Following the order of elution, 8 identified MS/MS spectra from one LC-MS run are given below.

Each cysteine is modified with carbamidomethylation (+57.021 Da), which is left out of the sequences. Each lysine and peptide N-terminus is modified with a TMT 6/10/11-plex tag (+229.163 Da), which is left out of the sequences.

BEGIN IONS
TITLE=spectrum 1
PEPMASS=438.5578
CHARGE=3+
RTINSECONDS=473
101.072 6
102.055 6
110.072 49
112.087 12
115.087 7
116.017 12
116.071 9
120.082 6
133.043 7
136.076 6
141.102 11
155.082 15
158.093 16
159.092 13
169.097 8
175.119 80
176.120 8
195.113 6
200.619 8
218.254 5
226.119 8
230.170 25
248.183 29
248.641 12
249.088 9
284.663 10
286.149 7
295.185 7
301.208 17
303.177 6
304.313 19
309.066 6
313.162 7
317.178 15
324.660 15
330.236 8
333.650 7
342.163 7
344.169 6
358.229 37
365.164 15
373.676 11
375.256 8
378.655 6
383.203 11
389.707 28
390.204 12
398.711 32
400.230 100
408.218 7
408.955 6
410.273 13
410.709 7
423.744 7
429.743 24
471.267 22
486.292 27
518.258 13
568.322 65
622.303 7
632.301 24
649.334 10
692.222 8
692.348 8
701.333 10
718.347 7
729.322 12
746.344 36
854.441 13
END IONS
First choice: QCNNPAPQR (prob. 0.99)
Ion assignments: 101.072 (immonium Q), 112.087 (immonium R-NH3), 133.043 (immonium C(cam)), 141.102 (internal PA-CO), 158.093 (y1-NH3), 169.097 (internal PA), 175.119 (y1), 176.120 (y1 iso1), 200.619 (y3^2+), 226.119 (internal PQ), 230.170 (intact tag), 284.663 (y5^2+), 286.149 (y2-NH3), 303.177 (y2), 330.236 (a1), 358.229 (b1), 383.203 (y3-NH3), 398.711 (y7^2+), 400.230 (y3), 471.267 (y4), 518.258 (b2), 568.322 (y5), 632.301 (b3), 718.347 (a4), 729.322 (b4-NH3), 746.344 (b4)

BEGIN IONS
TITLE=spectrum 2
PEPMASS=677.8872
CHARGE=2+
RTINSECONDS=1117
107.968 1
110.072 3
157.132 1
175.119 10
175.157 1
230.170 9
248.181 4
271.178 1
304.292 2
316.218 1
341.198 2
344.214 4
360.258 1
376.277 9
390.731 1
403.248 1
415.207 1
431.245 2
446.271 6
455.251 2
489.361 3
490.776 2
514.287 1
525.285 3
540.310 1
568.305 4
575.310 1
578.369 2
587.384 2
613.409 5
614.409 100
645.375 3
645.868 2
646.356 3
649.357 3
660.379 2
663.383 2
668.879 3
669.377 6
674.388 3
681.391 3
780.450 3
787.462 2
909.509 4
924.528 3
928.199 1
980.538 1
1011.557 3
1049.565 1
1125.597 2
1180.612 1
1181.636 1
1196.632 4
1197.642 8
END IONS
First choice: NSHIVEASIR (prob. 0.99)
Ion assignments: 110.072 (immonium H), 175.119 (y1), 230.170 (intact tag), 271.178 (y2-NH3), 316.218 (a1), 344.214 (b1), 390.731 (b5^2+), 403.248 (a2), 431.245 (b2), 446.271 (y4), 455.251 (b6^2+), 490.776 (b7^2+), 525.285 (b8-H2O^2+), 540.310 (a3), 568.305 (b3), 575.310 (y5), 663.383 (b4-H2O), 668.879 (p-H2O^2+), 669.377 (p-NH3^2+), 674.388 (y6), 681.391 (b4), 780.450 (b5), 787.462 (y7), 909.509 (b6), 924.528 (y8), 980.538 (b7), 1011.557 (y9), 1049.565 (b8-H2O)

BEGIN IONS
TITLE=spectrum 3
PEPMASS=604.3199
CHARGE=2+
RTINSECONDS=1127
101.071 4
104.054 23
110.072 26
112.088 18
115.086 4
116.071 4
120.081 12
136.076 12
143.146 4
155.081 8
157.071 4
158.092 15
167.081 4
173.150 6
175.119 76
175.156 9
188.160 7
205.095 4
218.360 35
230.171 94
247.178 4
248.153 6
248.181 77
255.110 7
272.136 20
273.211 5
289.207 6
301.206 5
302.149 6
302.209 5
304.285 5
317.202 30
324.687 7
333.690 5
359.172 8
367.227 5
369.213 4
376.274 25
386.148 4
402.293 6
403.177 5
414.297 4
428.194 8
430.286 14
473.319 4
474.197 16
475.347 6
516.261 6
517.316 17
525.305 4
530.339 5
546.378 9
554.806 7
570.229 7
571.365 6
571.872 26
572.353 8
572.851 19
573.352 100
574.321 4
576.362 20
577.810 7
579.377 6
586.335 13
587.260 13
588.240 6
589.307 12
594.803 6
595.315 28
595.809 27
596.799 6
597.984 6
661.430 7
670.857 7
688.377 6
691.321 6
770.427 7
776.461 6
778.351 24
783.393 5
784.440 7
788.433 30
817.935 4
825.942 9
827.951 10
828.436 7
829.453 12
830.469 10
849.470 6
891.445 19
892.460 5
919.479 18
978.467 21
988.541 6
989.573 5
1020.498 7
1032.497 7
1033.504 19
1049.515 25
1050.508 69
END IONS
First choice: SISSPSMNR (prob. 0.99)
Ion assignments: 104.054 (immonium M), 112.088 (immonium R-NH3), 158.092 (y1-NH3), 175.119 (y1), 230.171 (intact tag), 272.136 (y2-NH3), 289.207 (a1), 317.202 (b1), 402.293 (a2), 403.177 (y3-NH3), 430.286 (b2), 517.316 (b3), 586.335 (b4-H2O), 587.260 (y5-NH3), 595.315 (p-H2O^2+), 595.809 (p-NH3^2+), 691.321 (y6), 770.427 (b6-H2O), 778.351 (y7), 788.433 (b6), 891.445 (y8), 919.479 (b7), 1033.504 (b8)

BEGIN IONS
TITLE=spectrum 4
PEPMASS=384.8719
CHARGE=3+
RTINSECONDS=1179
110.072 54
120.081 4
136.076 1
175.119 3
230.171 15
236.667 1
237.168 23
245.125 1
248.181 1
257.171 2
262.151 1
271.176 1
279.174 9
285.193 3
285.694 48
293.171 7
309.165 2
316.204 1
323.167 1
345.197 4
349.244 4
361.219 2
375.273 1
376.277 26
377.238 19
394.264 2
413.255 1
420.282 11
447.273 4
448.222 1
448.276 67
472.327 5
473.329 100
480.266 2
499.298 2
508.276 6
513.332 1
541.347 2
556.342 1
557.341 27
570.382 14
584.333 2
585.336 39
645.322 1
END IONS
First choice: DYHFVSR (prob. 0.90)
Ion assignments: 110.072 (immonium H), 120.081 (immonium F), 136.076 (immonium Y), 175.119 (y1), 230.171 (intact tag), 245.125 (y2-NH3), 262.151 (y2), 323.167 (b3^2+), 345.197 (b1), 361.219 (y3), 480.266 (a2), 645.322 (b3)

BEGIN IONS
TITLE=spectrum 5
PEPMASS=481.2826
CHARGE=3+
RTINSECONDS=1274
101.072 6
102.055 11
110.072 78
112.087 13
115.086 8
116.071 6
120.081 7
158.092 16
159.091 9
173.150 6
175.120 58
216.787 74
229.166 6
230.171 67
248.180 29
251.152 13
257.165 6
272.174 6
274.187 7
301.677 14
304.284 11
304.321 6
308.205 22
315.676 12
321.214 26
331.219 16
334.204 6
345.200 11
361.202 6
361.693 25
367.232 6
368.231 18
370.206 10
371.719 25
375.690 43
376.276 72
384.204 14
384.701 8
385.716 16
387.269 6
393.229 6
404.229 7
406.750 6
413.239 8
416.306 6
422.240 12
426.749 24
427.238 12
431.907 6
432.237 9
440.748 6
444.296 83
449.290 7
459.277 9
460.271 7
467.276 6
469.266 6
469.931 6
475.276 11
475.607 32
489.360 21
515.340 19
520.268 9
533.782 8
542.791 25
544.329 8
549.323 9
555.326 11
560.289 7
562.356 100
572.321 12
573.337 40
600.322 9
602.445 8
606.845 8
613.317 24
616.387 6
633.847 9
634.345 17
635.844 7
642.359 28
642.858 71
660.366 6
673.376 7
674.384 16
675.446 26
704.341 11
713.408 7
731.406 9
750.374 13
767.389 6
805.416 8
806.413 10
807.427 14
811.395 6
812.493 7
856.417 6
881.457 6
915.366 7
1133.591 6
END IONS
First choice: DREHLWK (prob. 0.99)
Ion assignments: 102.055 (immonium E), 110.072 (immonium H), 112.087 (immonium R-NH3), 159.091 (immonium W), 230.171 (intact tag), 251.152 (b2^2+), 315.676 (b3^2+), 345.200 (b1), 375.690 (b4-NH3^2+), 376.276 (y1), 384.204 (b4^2+), 406.750 (y4^2+), 432.237 (b5-NH3^2+), 440.748 (b5^2+), 475.276 (p-H2O^3+), 475.607 (p-NH3^3+), 533.782 (b6^2+), 549.323 (y6^2+), 562.356 (y2), 613.317 (b3-NH3), 675.446 (y3), 750.374 (b4-NH3), 767.389 (b4), 812.493 (y4)

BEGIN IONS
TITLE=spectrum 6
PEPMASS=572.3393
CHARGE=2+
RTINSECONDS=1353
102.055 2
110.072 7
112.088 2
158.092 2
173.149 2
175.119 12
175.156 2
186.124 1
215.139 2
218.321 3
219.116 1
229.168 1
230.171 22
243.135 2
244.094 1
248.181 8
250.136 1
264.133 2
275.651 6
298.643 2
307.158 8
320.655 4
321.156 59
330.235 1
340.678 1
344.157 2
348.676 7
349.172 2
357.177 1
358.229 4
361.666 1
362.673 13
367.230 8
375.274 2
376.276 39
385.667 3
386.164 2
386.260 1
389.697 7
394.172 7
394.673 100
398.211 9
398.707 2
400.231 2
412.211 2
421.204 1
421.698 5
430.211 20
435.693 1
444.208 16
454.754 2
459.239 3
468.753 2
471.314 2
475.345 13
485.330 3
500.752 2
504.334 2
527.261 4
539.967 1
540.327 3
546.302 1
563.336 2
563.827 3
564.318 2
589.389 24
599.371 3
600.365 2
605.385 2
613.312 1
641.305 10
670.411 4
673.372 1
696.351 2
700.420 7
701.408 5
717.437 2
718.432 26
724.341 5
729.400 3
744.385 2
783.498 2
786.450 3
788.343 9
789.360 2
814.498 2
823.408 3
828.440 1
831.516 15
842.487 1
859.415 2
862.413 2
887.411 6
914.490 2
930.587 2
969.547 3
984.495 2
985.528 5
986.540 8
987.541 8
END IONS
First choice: QLQAIGER (prob. 0.90)
Ion assignments: 102.055 (immonium E), 112.088 (immonium R-NH3), 158.092 (y1-NH3), 175.119 (y1), 230.171 (intact tag), 330.235 (a1), 344.157 (y3-NH3), 358.229 (b1), 471.314 (b2), 563.336 (p-H2O^2+), 563.827 (p-NH3^2+), 599.371 (b3), 670.411 (b4), 673.372 (y6), 783.498 (b5), 786.450 (y7), 969.547 (b7)
Probable second peptide in the scan: HCNM(ox)VLENVK/3 at m/z 573.31, with 376.276 (y1), 475.345 (y2), 527.261 (b2), 589.389 (y3), 641.305 (b3), 718.432 (y4), 788.343 (b4), 831.516 (y5), 887.411 (b5), 930.587 (y6)

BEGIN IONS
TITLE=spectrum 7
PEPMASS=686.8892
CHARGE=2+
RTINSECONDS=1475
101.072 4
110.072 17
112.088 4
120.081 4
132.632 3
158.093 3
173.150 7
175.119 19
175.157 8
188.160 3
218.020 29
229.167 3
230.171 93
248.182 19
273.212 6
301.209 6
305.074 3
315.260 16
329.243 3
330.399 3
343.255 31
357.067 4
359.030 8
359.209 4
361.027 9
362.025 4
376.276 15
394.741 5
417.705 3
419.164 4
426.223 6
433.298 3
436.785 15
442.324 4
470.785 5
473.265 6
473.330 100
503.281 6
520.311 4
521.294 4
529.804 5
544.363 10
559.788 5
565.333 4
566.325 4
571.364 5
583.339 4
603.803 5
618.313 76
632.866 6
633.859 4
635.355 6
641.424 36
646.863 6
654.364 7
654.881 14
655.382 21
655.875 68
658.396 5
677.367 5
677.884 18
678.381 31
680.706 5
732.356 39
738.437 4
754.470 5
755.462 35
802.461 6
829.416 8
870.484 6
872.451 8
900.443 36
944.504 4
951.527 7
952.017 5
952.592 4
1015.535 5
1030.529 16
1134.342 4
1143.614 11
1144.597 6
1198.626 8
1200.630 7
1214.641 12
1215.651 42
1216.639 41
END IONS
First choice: LCDNPAPK (prob. 0.99)
Ion assignments: 230.171 (intact tag), 315.260 (a1), 343.255 (b1), 376.276 (y1), 473.330 (y2), 503.281 (b2), 544.363 (y3), 618.313 (b3), 641.424 (y4), 677.884 (p-H2O^2+), 678.381 (p-NH3^2+), 732.356 (b4), 738.437 (y5-NH3), 755.462 (y5), 829.416 (b5), 870.484 (y6), 872.451 (a6), 900.443 (b6), 1030.529 (y7)

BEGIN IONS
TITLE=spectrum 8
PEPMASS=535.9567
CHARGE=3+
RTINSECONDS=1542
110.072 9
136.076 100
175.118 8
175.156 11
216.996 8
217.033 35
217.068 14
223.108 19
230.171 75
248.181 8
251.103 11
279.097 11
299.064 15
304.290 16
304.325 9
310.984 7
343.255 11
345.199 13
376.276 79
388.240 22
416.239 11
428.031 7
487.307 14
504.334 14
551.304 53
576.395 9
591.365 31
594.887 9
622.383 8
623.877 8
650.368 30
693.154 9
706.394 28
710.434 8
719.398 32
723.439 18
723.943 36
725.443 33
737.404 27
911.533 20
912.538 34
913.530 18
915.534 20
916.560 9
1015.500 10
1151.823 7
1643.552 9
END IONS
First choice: SAYVSYDSQK (prob. 0.99)
Ion assignments: 136.076 (immonium Y), 223.108 (internal SY-CO), 230.171 (intact tag), 251.103 (internal SY), 279.097 (internal YD), 376.276 (y1), 388.240 (b2), 487.307 (y2-NH3), 504.334 (y2), 551.304 (b3), 591.365 (y3), 650.368 (b4), 706.394 (y4), 719.398 (b5-H2O), 737.404 (b5), 1015.500 (b7)

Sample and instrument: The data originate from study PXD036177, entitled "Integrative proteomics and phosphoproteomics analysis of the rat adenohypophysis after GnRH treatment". Taxonomy: Rattus norvegicus. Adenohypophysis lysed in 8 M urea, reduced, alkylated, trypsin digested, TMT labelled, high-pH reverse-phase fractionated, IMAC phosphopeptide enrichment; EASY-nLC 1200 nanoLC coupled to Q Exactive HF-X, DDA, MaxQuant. Conditions of this sample: material: adenohypophysis; multiplexed conditions: negative control and GnRH (gonadorelin) treated. Proteins were digested with trypsin. Fragmentation | HCD.